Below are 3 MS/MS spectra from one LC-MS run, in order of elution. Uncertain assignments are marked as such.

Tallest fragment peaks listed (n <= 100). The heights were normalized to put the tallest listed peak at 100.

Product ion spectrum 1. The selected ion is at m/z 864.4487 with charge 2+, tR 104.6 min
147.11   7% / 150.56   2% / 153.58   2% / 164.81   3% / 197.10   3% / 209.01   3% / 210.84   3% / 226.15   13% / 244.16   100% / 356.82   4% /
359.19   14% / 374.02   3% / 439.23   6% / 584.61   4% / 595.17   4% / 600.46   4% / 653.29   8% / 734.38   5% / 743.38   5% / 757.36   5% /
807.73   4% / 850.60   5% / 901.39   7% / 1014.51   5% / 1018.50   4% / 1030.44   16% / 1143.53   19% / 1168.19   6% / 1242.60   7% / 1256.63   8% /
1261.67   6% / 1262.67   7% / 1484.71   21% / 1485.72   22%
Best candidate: LESHGETFE[Methyl]VLIDPK
Confidence: 55%
Could also be: LESHGETFEVLID[Methyl]PK (confidence 5%)
The peaks do not settle the modification site.
Peak labels (top candidate): y2 (244.16), b13 isotope (1485.72), b13 (1484.71), b10 (1143.53), y3 (359.19), y2-H2O (226.15), b6 (653.29), b11 (1256.63), b8 (901.39), y1 (147.11), y11 isotope (1262.67), y11 (1261.67), y13++ (743.38), y13-H2O++ (734.38)

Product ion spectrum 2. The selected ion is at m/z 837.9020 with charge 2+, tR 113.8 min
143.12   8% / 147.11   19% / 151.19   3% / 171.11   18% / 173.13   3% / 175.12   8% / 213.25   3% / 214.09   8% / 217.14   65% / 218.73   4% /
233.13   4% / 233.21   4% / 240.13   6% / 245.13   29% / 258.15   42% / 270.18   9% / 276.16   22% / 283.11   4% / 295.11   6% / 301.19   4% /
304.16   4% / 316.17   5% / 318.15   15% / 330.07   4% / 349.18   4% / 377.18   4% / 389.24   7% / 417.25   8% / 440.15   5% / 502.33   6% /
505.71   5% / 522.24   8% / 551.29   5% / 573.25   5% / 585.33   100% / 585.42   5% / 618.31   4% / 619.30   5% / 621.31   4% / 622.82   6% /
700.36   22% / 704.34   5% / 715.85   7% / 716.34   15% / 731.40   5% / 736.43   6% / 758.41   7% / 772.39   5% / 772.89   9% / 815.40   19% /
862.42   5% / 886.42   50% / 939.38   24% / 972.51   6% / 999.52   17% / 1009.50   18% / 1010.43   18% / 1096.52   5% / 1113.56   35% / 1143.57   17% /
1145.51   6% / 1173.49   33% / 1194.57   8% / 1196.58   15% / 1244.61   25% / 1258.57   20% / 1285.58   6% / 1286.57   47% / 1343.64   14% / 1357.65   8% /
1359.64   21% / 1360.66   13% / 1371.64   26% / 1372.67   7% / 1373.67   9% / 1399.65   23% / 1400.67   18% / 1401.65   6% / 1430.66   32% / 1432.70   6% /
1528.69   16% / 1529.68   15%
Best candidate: MLADTGNVDAYLIEK + a sodium ion in place of a proton (+21.982 Da) (site open)
Confidence: 90%
Peak labels: a2 (217.14), b12 (1286.57), y2-H2O (258.15), b11 (1173.49), y13 (1430.66), b2 (245.13), y11 (1244.61), b9 (939.38), b13 (1399.65), y2 (276.16), y12 (1359.64), a12 (1258.57), y1 (147.11), b10 (1010.43), y10 (1143.57), b14 (1528.69), y14++ isotope (772.89), y3 (389.24), y13++ (715.85), y6 (736.43), y8 (972.51), y4 (502.33), y11++ (622.82), y14++ (772.39), b3 (316.17)

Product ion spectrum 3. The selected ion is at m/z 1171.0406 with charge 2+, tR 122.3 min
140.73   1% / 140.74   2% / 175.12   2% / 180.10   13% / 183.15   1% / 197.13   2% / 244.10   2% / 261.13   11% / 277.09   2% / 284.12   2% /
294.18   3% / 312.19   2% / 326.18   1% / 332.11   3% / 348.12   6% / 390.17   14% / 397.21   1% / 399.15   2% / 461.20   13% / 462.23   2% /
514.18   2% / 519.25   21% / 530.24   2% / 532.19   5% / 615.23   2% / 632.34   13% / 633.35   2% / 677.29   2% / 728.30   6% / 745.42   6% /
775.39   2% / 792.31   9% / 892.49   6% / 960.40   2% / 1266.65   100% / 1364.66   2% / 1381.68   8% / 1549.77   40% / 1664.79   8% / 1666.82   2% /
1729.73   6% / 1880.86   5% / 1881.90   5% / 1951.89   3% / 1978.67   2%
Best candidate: LM[Oxidation]EAGED[Methyl]PSDPGGYFLIGGTER
Confidence: 55%
Could also be: LM[Oxidation]EAGE[Methyl]DPSDPGGYFLIGGTER (confidence 30%)
The peaks do not settle the modification site.
Peak labels (top candidate): y12 (1266.65), y5 (519.25), b3 (390.17), b4 (461.20), y6 (632.34), b2 (261.13), y13 (1381.68), y8 (892.49), y7 (745.42), M[Oxidation]EA internal (348.12), y18 (1880.86), y19 (1951.89), y1 (175.12), y4 (462.23), y13-NH3 (1364.66), b2-CH4SO (197.13), M[Oxidation]E internal (277.09), b9 (960.40), b4-CH4SO (397.21)

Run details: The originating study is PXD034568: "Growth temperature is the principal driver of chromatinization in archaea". The study asks what drives the large variation in nucleoid-associated protein (NAP) abundance across archaea, combining phylogenomics with quantitative proteomics. This deposit holds whole-cell extract proteomes of Methanomassiliicoccus luminyensis, used to measure relative NAP investment as a fraction of total protein. Anaerobic 10-day cultures pelleted; PreOmics iST kit lysis, sonication, Trypsin/LysC digestion; 100 µg loaded. Label-free DDA on Q Exactive with nano- or micro-flow C18 LC, positive mode, HCD top-12/top-10. Sample details: organism: Methanomassiliicoccus luminyensis; strain: DSM 25720; material: cells; extract: whole cell extract; time: 10 days growth. The peptides result from digestion with trypsin. Instrument used: Q Exactive. Fragmentation used: HCD.